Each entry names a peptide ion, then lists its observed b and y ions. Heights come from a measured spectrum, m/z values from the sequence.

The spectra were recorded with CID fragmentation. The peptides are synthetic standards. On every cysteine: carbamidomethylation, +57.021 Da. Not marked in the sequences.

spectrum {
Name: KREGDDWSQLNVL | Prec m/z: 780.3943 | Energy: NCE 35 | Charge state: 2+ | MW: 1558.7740
{231.170, 1} y2,{285.203, 1} b2,{345.213, 1} y3,{351.164, 1} b6(2+),{414.246, 1} b3,{444.204, 1} b7(2+),{458.297, 1} y4,{471.267, 1} b4,{551.749, 3} b9(2+),{586.294, 14} b5
{586.356, 14} y5,{608.291, 7} b10(2+),{665.313, 21} b11(2+),{673.388, 1} y6,{701.321, 59} b6,{714.847, 100} b12(2+),{716.347, 4} y12(2+),{859.467, 11} y7,{887.401, 9} b7,{974.433, 5} b8
{974.494, 5} y8,{1089.521, 1} y9,{1102.491, 9} b9,{1146.543, 1} y10,{1215.575, 10} b10,{1275.585, 1} y11,{1329.618, 2} b11,{1428.687, 1} b12,{1431.686, 2} y12
}

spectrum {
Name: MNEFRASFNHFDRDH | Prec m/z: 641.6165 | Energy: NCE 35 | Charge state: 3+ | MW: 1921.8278
{214.106, 1} y3(2+),{246.091, 4} b2,{271.104, 2} y2,{345.154, 7} y5(2+),{375.133, 5} b3,{375.174, 5} b6(2+),{413.683, 15} y6(2+),{418.690, 2} b7(2+),{427.205, 10} y3,{470.705, 3} y7(2+)
{492.224, 1} b8(2+),{522.202, 2} b4,{542.232, 26} y4,{544.239, 5} y8(2+),{549.245, 5} b9(2+),{587.755, 3} y9(2+),{617.775, 25} b10(2+),{623.273, 21} y10(2+),{678.303, 5} b5,{689.300, 50} y5
{691.309, 26} b11(2+),{701.324, 3} y11(2+),{748.822, 33} b12(2+),{749.340, 33} b6,{774.858, 19} y12(2+),{826.359, 12} y6,{836.372, 10} b7,{839.379, 17} y13(2+),{884.386, 100} b14(2+),{896.401, 24} y14(2+)
{940.402, 3} y7,{983.440, 47} b8,{1087.470, 1} y8,{1097.483, 25} b9,{1174.502, 1} y9,{1234.542, 1} b10,{1245.540, 1} y10,{1381.611, 1} b11,{1496.638, 1} b12
}

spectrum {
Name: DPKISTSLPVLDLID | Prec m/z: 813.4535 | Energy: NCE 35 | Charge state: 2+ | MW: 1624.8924
{247.129, 2} y2,{341.182, 2} b3,{360.213, 2} y3,{454.266, 6} b4,{470.261, 1} b9(2+),{475.240, 4} y4,{541.298, 4} b5,{576.337, 4} b11(2+),{588.324, 6} y5,{633.851, 19} b12(2+)
{642.346, 6} b6,{687.392, 1} y6,{690.393, 68} b13(2+),{707.414, 1} y13(2+),{729.378, 18} b7,{746.935, 100} b14(2+),{755.940, 9} y14(2+),{784.445, 72} y7,{842.462, 68} b8,{897.529, 13} y8
{939.515, 2} b9,{984.561, 6} y9,{1038.583, 14} b10,{1085.609, 5} y10,{1151.667, 28} b11,{1172.641, 8} y11,{1266.694, 10} b12,{1285.725, 4} y12,{1379.778, 12} b13,{1413.820, 1} y13
}

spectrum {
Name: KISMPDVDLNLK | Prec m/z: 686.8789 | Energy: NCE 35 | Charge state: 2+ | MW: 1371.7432
{242.186, 5} b2,{260.197, 5} y2,{329.218, 3} b3,{336.673, 1} b6(2+),{351.213, 1} y6(2+),{374.240, 3} y3,{386.207, 1} b7(2+),{457.253, 4} y8(2+),{460.259, 19} b4,{487.324, 36} y4
{500.263, 1} b9(2+),{522.773, 4} y9(2+),{557.284, 5} b10(2+),{557.312, 5} b5,{566.289, 1} y10(2+),{602.351, 7} y5,{613.826, 7} b11(2+),{622.831, 14} y11(2+),{672.339, 14} b6,{701.419, 15} y6
{771.407, 4} b7,{816.446, 7} y7,{886.434, 26} b8,{913.499, 100} y8,{999.518, 3} b9,{1044.539, 12} y9,{1113.561, 12} b10,{1131.571, 71} y10,{1226.645, 11} b11,{1244.656, 33} y11
}

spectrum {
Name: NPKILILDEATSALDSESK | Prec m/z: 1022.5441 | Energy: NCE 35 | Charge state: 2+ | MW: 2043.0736
{340.198, 3} b3,{363.187, 2} y3,{450.219, 12} y4,{453.282, 9} b4,{469.227, 1} y9(2+),{554.324, 2} b10(2+),{565.246, 19} y5,{566.366, 13} b5,{569.267, 1} y11(2+),{626.781, 1} y12(2+)
{648.364, 3} b12(2+),{678.330, 21} y6,{679.450, 26} b6,{683.323, 3} y13(2+),{739.865, 3} y14(2+),{740.424, 2} b14(2+),{749.368, 21} y7,{792.534, 30} b7,{796.407, 4} y15(2+),{797.938, 1} b15(2+)
{836.400, 32} y8,{841.454, 4} b16(2+),{852.949, 4} y16(2+),{905.975, 5} b17(2+),{907.561, 34} b8,{916.996, 100} y17(2+),{937.447, 38} y9,{949.491, 10} b18(2+),{965.523, 20} y18(2+),{1008.484, 35} y10
{1036.604, 8} b9,{1107.641, 17} b10,{1137.527, 30} y11,{1208.688, 16} b11,{1252.554, 68} y12,{1295.721, 8} b12,{1365.638, 77} y13,{1366.758, 14} b13,{1478.722, 46} y14,{1479.842, 18} b14
{1591.806, 45} y15,{1594.869, 17} b15,{1681.901, 2} b16,{1704.890, 18} y16,{1810.943, 4} b17,{1832.985, 3} y17,{1897.975, 1} b18
}

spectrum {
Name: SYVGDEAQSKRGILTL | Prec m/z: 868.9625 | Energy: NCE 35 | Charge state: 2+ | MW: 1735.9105
{251.103, 8} b2,{346.234, 1} y3,{350.171, 11} b3,{407.193, 4} b4,{444.287, 2} y8(2+),{459.318, 1} y4,{508.317, 3} y9(2+),{516.339, 7} y5,{522.219, 10} b5,{533.246, 2} b10(2+)
{608.356, 56} y11(2+),{611.297, 10} b11(2+),{651.262, 15} b6,{665.870, 14} y12(2+),{672.440, 41} y6,{694.381, 43} y13(2+),{696.349, 26} b13(2+),{722.299, 20} b7,{743.915, 54} y14(2+),{752.891, 33} b14(2+)
{800.535, 17} y7,{803.415, 100} b15(2+),{825.446, 32} y15(2+),{850.358, 88} b8,{887.567, 38} y8,{937.390, 12} b9,{1015.626, 29} y9,{1065.485, 8} b10,{1086.663, 48} y10,{1215.706, 37} y11
{1221.586, 18} b11,{1278.607, 2} b12,{1330.733, 7} y12,{1387.754, 31} y13,{1391.691, 9} b13,{1486.822, 6} y14,{1504.775, 5} b14,{1649.886, 1} y15
}

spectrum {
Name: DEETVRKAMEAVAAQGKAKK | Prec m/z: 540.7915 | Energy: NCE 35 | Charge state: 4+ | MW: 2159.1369
{158.785, 1} y4(3+),{237.674, 1} y4(2+),{244.157, 4} y7(3+),{245.077, 18} b2,{266.184, 2} y5(2+),{275.208, 3} y2,{310.494, 3} b8(3+),{324.538, 2} y10(3+),{330.214, 2} y6(2+),{346.245, 5} y3
{354.175, 2} b9(3+),{367.552, 2} y11(3+),{374.119, 7} b3,{397.189, 3} b10(3+),{401.251, 7} y8(2+),{411.232, 3} y12(3+),{434.911, 4} y13(3+),{450.785, 7} y9(2+),{465.238, 21} b8(2+),{474.340, 5} y4
{475.167, 13} b4,{477.570, 6} b13(3+),{477.610, 6} y14(3+),{486.303, 12} y10(2+),{501.249, 15} b14(3+),{531.361, 18} y5,{543.935, 2} b15(3+),{550.825, 11} y11(2+),{562.666, 12} y16(3+),{562.942, 12} b16(3+)
{595.280, 17} b10(2+),{596.349, 40} y17(3+),{605.640, 7} b17(3+),{616.345, 24} y12(2+),{629.319, 14} b18(3+),{630.798, 17} b11(2+),{639.363, 47} y18(3+),{651.864, 18} y13(2+),{659.420, 17} y6,{672.018, 100} b19(3+)
{680.332, 23} b12(2+),{682.377, 13} y19(3+),{715.851, 16} b13(2+),{715.911, 16} y14(2+),{730.337, 12} b6,{730.457, 12} y7,{751.369, 12} b14(2+),{801.494, 8} y8,{815.399, 6} b15(2+),{843.496, 4} y16(2+)
{858.432, 5} b7,{900.562, 3} y9,{907.957, 3} b17(2+),{929.469, 3} b8,{943.475, 10} b18(2+),{958.541, 1} y18(2+),{971.600, 1} y10,{1007.523, 1} b19(2+),{1060.509, 1} b9,{1100.642, 1} y11
{1189.552, 1} b10,{1231.683, 1} y12,{1260.589, 1} b11,{1359.657, 1} b12,{1501.732, 1} b14
}

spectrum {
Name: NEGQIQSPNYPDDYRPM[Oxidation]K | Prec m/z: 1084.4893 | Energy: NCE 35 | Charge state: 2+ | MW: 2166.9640
{391.201, 4} y3,{429.173, 7} b4,{542.257, 10} b5,{547.302, 4} y4,{670.315, 5} b6,{706.319, 2} y11(2+),{710.365, 71} y5,{749.835, 4} y12(2+),{757.348, 10} b7,{813.865, 2} y13(2+)
{825.392, 34} y6,{854.400, 1} b8,{870.406, 9} y14(2+),{889.392, 1} b15(2+),{934.436, 4} y15(2+),{937.919, 2} b16(2+),{940.419, 1} y7,{962.947, 44} y16(2+),{968.443, 5} b9,{1027.468, 4} y17(2+)
{1037.472, 83} y8,{1131.506, 25} b10,{1200.535, 14} y9,{1228.559, 1} b11,{1314.578, 7} y10,{1343.586, 23} b12,{1411.631, 100} y11,{1458.613, 63} b13,{1498.663, 60} y12,{1621.677, 2} b14
{1626.722, 17} y13,{1739.806, 7} y14,{1777.778, 21} b15,{1867.864, 1} y15,{1874.830, 1} b16
}

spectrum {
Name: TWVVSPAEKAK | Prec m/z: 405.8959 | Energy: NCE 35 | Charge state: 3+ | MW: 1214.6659
{147.113, 1} y1,{173.626, 1} y3(2+),{218.150, 1} y2,{238.147, 1} y4(2+),{273.666, 1} y5(2+),{288.134, 26} b2,{322.192, 6} y6(2+),{346.245, 1} y3,{365.708, 6} y7(2+),{387.203, 3} b3
{415.243, 6} y8(2+),{464.777, 100} y9(2+),{475.287, 1} y4,{486.271, 1} b4,{499.769, 1} b9(2+),{535.287, 1} b10(2+),{546.325, 1} y5,{557.816, 3} y10(2+),{573.303, 1} b5,{643.377, 3} y6
{670.356, 1} b6,{730.409, 4} y7,{741.393, 1} b7,{829.478, 1} y8,{870.436, 1} b8,{928.546, 1} y9,{998.531, 1} b9
}

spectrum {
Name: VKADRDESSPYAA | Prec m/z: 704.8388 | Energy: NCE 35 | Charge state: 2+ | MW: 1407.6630
{228.171, 1} b2,{299.208, 1} b3,{324.155, 1} y3,{343.185, 1} b6(2+),{414.235, 2} b4,{421.208, 12} y4,{451.222, 1} b8(2+),{494.738, 1} b9(2+),{498.225, 1} y9(2+),{508.240, 3} y5
{543.265, 4} b10(2+),{570.336, 3} b5,{591.257, 1} y11(2+),{595.272, 1} y6,{624.796, 30} b11(2+),{655.305, 4} y12(2+),{660.315, 100} b12(2+),{685.363, 4} b6,{724.315, 1} y7,{814.405, 6} b7
{839.342, 1} y8,{901.437, 4} b8,{988.469, 22} b9,{995.443, 4} y9,{1085.522, 1} b10,{1110.470, 2} y10,{1181.507, 10} y11,{1248.585, 3} b11,{1309.602, 1} y12,{1319.623, 1} b12
}

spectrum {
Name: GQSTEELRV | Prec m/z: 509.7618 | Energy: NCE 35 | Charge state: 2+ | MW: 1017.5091
{186.087, 33} b2,{273.119, 11} b3,{274.187, 36} y2,{323.182, 1} y5(2+),{374.167, 3} b4,{387.271, 21} y3,{417.222, 3} y7(2+),{451.222, 86} b8(2+),{481.251, 2} y8(2+),{503.210, 1} b5
{516.314, 22} y4,{632.252, 5} b6,{645.357, 24} y5,{745.336, 16} b7,{746.404, 50} y6,{833.436, 100} y7,{901.437, 8} b8
}